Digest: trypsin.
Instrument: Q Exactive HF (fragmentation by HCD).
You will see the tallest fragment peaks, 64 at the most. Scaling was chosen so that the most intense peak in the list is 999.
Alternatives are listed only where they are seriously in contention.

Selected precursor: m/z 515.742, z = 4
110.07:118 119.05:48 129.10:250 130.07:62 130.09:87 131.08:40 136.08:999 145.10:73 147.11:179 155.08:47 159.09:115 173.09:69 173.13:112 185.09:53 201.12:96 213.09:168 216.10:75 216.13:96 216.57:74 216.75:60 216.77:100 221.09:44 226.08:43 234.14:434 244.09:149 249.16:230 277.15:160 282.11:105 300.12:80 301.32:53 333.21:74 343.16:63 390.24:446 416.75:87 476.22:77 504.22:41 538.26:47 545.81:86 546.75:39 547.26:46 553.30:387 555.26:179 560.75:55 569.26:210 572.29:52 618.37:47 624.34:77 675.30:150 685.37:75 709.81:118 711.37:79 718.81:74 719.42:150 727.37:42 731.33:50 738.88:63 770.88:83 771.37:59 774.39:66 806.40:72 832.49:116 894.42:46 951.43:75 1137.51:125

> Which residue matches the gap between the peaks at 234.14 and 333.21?
The gap is 99.07, which matches valine (V), residue mass 99.07.

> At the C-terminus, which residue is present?
Lysine (K)

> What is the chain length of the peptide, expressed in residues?
18 residues in total.

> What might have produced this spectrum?
NEVHEREGWPDSAYGVSK (very high)

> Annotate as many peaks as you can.
imm(H) 110.07, y1-H2O 129.10, y1-NH3 130.09, imm(Y) 136.08, y1 147.11, imm(W) 159.09, internal PD-CO 185.09, internal PD 213.09, a2 216.10, y2-H2O 216.13, internal YG 221.09, b2-H2O 226.08, y2 234.14, b2 244.09, y5 2+ 277.15, internal PDS-H2O 282.11, internal PDS 300.12, y3 333.21, b3 343.16, y4 390.24, b8 2+ 476.22, y10-NH3 2+ 546.75, y5 553.30, b9-NH3 2+ 560.75, b9 2+ 569.26, y6 624.34, b11 2+ 675.30, b12-H2O 2+ 709.81, y7 711.37, b12 2+ 718.81, b8 951.43, b9 1137.51

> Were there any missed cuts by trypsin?
1 in total, after R6.

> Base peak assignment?
At m/z 136.08: imm(Y), corresponding to the immonium ion of tyrosine.

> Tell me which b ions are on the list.
b2, b3, b8, b9, b11 and b12.

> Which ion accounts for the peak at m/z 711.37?
m/z 711.37 represents y7, namely the last 7 residues (SAYGVSK), charge 1+.